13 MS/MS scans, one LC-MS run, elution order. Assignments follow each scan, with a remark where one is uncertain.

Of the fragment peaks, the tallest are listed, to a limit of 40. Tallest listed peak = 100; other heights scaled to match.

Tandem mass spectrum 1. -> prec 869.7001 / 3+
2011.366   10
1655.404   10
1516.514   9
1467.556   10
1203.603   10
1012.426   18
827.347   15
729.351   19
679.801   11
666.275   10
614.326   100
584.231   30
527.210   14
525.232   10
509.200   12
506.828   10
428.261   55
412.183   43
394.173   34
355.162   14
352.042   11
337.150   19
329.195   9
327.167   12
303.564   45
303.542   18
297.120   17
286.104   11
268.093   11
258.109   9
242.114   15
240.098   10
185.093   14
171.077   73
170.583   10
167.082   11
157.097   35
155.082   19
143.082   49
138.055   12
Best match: GDP(ox)GPSGP(ox)P(ox)GPP(ox)GDDGERGDDGEVGPR (long shot, 20%); or GDP(ox)GPSGPP(ox)GP(ox)P(ox)GDDGERGDDGEVGPR (long shot, 20%)
Neutral mass: 2606.078 Da
Peaks accounted for, assuming the first:
242.114,internal GPS
258.109,a3
268.093,b3-H2O
286.104,b3
329.195,y3
355.162,internal P(ox)GPS
412.183,internal P(ox)GPSG
428.261,y4
509.200,b6-H2O
525.232,internal P(ox)GPSGP(ox)
527.210,b6
584.231,b7
614.326,y6
679.801,y13 2+
729.351,y7
827.347,y8-NH3
1012.426,y20 2+

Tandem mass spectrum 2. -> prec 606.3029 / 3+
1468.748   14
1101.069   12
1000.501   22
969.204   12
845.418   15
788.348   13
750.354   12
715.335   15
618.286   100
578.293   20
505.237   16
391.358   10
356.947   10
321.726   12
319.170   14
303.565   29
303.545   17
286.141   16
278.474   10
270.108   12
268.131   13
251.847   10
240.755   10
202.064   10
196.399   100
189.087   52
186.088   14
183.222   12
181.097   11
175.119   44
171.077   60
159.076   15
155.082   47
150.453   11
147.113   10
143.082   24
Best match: GPP(ox)GPVGPP(ox)GLAGP(ox)P(ox)GESGR (long shot, 25%); or GPP(ox)GPVGP(ox)P(ox)GLAGPP(ox)GESGR (long shot, 10%)
Neutral mass: 1815.887 Da
Peaks accounted for, assuming the first:
155.082,b2
175.119,y1
268.131,b3
319.170,y3
505.237,y5
578.293,b7
618.286,y6
788.348,y8
845.418,b10

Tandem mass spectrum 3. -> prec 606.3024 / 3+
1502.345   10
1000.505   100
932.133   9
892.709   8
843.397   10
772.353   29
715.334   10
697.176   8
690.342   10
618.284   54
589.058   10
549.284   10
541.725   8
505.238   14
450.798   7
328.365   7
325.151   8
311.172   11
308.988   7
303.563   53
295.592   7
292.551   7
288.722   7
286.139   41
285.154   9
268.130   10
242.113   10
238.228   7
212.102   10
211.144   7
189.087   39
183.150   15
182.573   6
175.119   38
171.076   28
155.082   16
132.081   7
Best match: GPP(ox)GP(ox)VGPP(ox)GLAGPP(ox)GESGR (long shot, 35%); or GPP(ox)GPVGP(ox)P(ox)GLAGPP(ox)GESGR (long shot, 25%)
Neutral mass: 1815.885 Da
Peaks accounted for, assuming the first:
155.082,b2
175.119,y1
268.130,b3
325.151,b4
505.238,y5
618.284,y6
715.334,y7
772.353,y8
843.397,y9

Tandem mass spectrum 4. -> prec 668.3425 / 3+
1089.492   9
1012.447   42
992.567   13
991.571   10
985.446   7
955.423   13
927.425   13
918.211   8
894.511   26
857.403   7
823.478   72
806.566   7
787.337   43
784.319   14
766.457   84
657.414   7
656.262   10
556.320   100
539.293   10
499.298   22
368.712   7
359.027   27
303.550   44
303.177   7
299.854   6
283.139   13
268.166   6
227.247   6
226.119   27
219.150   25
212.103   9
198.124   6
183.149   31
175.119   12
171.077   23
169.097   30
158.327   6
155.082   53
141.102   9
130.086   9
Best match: (cam)-SGDRGEAGPAGPAGPIGPVGAR (long shot, 20%); or SGDRGE(cam)AGPAGPAGPIGPVGAR (long shot, 5%)
Neutral mass: 2002.006 Da
Peaks accounted for, assuming the first:
141.102,internal PA-CO
155.082,internal GP
169.097,internal PA
175.119,y1
226.119,internal AGP
268.166,internal GPI
283.139,internal GPAG
303.177,y3
499.298,y5
539.293,y6-NH3
556.320,y6
766.457,y8
787.337,b8
823.478,y9
894.511,y10
927.425,a10
955.423,b10
991.571,y11
1012.447,b11

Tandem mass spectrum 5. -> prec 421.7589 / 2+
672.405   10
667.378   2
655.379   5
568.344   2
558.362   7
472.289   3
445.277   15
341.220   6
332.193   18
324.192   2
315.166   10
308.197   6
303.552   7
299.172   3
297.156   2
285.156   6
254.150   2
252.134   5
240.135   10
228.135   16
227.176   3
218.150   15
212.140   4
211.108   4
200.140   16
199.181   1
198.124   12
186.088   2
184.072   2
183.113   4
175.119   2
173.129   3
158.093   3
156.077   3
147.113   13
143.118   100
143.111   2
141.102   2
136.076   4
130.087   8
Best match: (cam)-LNILNAK (very likely, 90%)
Precursor error: +1.3 ppm; Organism: Equus caballus; Neutral mass: 841.503 Da
Peaks accounted for:
130.087,y1-NH3
143.118,a1
147.113,y1
158.093,internal NA-CO
186.088,internal NA
199.181,internal IL-CO
200.140,y2-H2O
218.150,y2
227.176,internal IL
228.135,internal NI
285.156,b2
299.172,internal LNA
315.166,y3-NH3
332.193,y3
341.220,internal NIL
445.277,y4
558.362,y5
655.379,y6-NH3
672.405,y6

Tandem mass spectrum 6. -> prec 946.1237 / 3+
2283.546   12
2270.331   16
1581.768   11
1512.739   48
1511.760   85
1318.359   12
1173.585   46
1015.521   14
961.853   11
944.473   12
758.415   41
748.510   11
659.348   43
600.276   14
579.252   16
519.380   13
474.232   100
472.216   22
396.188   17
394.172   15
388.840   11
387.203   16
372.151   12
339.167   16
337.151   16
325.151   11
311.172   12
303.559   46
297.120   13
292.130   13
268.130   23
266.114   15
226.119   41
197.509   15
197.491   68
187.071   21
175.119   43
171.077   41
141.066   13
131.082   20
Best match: GEQGPAGP(ox)P(ox)GFQGLP(ox)GPAGTAGEVGKP(ox)GER (long shot, 35%)
Neutral mass: 2835.349 Da
Peaks accounted for:
171.077,internal GP(ox)
175.119,y1
187.071,b2
226.119,internal GPA
268.130,internal P(ox)GP
297.120,b3-H2O
339.167,internal PAGP(ox)
372.151,b4
396.188,internal P(ox)GPAG
474.232,y4
579.252,b7-H2O
659.348,y6
758.415,y7
944.473,y9
1015.521,y10
1173.585,y12
1511.760,y16

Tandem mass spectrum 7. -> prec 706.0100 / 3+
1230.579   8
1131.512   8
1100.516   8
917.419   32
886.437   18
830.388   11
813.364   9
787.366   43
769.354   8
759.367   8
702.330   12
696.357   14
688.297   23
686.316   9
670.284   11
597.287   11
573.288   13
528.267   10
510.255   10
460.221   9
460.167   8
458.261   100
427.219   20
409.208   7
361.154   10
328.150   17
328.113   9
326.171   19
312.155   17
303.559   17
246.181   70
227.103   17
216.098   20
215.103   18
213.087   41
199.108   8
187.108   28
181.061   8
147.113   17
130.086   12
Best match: TPEVTC(cam)VVVDVSQEN(deam)PDVK (near certain, 99%)
Precursor error: +1.9 ppm; Neutral mass: 2115.008 Da
Peaks accounted for:
130.086,y1-NH3
147.113,y1
187.108,internal VS
199.108,b2
213.087,internal N(deam)P
215.103,internal VD
216.098,internal SQ
227.103,internal PE
246.181,y2
312.155,internal PDV
326.171,internal PEV
328.113,internal N(deam)PD
328.150,b3
361.154,internal VTC(cam)
409.208,b4-H2O
427.219,b4
458.261,y4
460.167,internal SQEN(deam)
460.221,internal VTC(cam)V
510.255,b5-H2O
528.267,b5
573.288,y5
670.284,b6-H2O
686.316,internal PEVTC(cam)V
688.297,b6
702.330,y6
759.367,a7
769.354,b7-H2O
787.366,b7
813.364,y7-NH3
830.388,y7
886.437,b8
917.419,y8
1131.512,y10
1230.579,y11

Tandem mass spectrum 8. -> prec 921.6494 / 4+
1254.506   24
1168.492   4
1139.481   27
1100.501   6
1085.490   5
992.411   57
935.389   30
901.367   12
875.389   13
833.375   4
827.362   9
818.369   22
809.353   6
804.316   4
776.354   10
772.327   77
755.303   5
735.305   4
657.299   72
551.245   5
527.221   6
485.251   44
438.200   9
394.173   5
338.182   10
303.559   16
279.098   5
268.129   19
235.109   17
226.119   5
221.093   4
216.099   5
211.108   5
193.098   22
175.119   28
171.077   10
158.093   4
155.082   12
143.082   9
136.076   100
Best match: no reliable match
Neutral mass: 3682.568 Da

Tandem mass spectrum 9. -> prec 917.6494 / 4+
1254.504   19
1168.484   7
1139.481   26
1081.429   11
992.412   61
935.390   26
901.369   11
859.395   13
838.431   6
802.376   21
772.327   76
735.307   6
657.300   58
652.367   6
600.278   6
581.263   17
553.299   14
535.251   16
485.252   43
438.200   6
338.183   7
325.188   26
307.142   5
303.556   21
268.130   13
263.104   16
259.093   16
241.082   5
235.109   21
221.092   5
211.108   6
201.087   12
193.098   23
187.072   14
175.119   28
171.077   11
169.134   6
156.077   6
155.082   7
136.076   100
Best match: no confident match
Neutral mass: 3666.568 Da

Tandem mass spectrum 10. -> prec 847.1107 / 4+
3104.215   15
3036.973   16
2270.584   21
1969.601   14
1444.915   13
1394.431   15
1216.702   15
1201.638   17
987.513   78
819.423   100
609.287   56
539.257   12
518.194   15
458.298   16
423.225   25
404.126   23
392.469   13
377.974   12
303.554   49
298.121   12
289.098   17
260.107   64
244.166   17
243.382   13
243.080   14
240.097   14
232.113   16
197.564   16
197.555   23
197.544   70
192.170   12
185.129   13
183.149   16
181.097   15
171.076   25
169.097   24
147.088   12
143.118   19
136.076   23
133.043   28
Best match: VC(cam)ELDENNSPMC(cam)VC(cam)QDPTSC(cam)PAPIGEFEK picked at isotope +2 (toss-up, 55%)
Neutral mass: 3384.414 Da (M+2 peak)
Peaks accounted for:
133.043,imm. C(cam)
232.113,a2
260.107,b2
404.126,internal C(cam)QD
423.225,y3
518.194,internal C(cam)ELD
609.287,y5
819.423,y7
987.513,y9

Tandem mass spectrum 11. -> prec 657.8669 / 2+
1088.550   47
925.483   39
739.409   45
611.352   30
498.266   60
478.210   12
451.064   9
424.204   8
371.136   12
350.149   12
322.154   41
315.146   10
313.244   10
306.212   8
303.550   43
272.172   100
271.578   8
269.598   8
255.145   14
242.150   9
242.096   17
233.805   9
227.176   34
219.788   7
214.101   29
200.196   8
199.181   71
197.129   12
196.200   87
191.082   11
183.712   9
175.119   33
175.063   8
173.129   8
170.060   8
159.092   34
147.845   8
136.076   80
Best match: LLYWQLPEPR (near certain, 99%)
Precursor error: +4.6 ppm; Neutral mass: 1313.719 Da
Peaks accounted for:
136.076,imm. Y
159.092,imm. W
175.119,y1
199.181,a2
227.176,b2
242.150,internal QL
255.145,y2-NH3
272.172,y2
315.146,internal WQ
322.154,internal YW-CO
350.149,internal YW
478.210,internal YWQ
498.266,y4
611.352,y5
739.409,y6
925.483,y7
1088.550,y8

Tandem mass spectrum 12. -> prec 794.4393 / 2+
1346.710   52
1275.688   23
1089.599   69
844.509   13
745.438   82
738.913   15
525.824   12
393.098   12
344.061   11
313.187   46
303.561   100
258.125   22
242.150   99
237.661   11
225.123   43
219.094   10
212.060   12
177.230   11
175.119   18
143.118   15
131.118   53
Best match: LQAWSSAVPLNFVR (very likely, 90%)
Precursor error: +4.5 ppm; Organism: Equus caballus; Neutral mass: 1586.864 Da
Peaks accounted for:
175.119,y1
225.123,b2-NH3
242.150,b2
258.125,internal AW
313.187,b3
745.438,y6
844.509,y7
1089.599,y10
1275.688,y11
1346.710,y12

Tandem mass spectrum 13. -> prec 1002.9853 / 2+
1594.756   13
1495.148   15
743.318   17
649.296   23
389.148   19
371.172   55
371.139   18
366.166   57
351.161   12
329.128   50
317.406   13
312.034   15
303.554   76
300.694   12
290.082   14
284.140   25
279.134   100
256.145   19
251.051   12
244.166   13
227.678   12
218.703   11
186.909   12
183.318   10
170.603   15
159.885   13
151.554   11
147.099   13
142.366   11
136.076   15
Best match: EC(cam)VLLNSIPAC(cam)VPWSPY (very likely, 85%)
Precursor error: +3.8 ppm; Organism: Equus caballus; Neutral mass: 2003.956 Da
Peaks accounted for:
136.076,imm. Y
279.134,y2
290.082,b2
329.128,internal PAC(cam)
366.166,y3
371.139,b3-H2O
371.172,internal PWS
389.148,b3
649.296,y5

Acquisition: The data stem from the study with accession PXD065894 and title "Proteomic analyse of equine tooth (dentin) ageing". The specimen is from Equus caballus. Dentin powder decalcified with EDTA, then guanidine hydrochloride extraction, dialysis, trypsin digestion, C18 ZipTip desalting; nano-LC C18 90 min gradient, Q Exactive HF DDA top16 HCD, label-free quantification. Sample details: material: dentin. The digesting enzyme was trypsin. These spectra were measured on Q Exactive HF.